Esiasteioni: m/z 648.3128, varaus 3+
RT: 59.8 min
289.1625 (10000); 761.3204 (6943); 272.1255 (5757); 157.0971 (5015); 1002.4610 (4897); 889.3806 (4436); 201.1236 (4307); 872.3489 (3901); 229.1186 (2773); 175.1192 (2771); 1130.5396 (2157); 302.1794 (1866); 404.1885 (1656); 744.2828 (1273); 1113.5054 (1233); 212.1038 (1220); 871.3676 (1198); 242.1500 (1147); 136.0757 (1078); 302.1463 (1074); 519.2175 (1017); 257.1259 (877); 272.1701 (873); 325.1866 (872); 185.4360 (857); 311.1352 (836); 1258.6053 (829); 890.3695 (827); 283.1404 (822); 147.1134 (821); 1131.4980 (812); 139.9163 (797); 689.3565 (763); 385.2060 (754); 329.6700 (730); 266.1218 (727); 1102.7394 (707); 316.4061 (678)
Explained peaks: y1 175.1192 | y2 289.1625 | y3 404.1885 | y4 519.2175 | y6 761.3204 | y7 889.3806 | y8 1002.4610 | y9 1130.5396 | b1 157.0971 | b2 272.1255 | b3 385.2060 | y6-NH3 744.2828 | y7-H2O 871.3676 | y7-NH3 872.3489 | y9-NH3 1113.5054 | internal DL-CO 201.1236 | internal DL 229.1186 | internal LQ 242.1500 | internal QQ 257.1259
Peptide matches:
  (+43.01)-IDLQTAQQLQNQDDNR (0.85)
  other (0.15)
Molecular formula: C77H127N27O32
Calculated mass: 1941.9140 Da
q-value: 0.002
Observed mass: 1941.917 Da

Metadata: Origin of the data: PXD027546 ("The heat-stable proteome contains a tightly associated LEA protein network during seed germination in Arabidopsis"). Species sampled: Arabidopsis thaliana. The sample: strain: Col-0; genotype: wild type; extract: heat-stable protein fraction. Proteins were cut into peptides with trypsin. Which instrument and fragmentation? Q Exactive HF and HCD.